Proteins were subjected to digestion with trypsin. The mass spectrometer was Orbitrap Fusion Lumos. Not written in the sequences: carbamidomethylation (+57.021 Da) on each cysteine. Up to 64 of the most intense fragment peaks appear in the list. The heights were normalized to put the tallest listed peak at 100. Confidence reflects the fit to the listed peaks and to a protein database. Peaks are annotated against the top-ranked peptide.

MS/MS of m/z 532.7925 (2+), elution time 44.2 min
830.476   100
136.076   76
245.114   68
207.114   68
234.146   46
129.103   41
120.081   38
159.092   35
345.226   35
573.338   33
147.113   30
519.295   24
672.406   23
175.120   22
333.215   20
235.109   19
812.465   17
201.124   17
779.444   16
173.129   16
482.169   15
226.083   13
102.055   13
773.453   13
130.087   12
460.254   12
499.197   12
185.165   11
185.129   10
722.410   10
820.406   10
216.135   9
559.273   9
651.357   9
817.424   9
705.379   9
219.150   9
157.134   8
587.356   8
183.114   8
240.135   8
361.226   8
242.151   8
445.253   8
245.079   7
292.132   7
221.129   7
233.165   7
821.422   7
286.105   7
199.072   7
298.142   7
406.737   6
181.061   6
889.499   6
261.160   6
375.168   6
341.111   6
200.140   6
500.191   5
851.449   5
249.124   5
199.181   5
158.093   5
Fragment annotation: no assignments
Proposed sequence: none found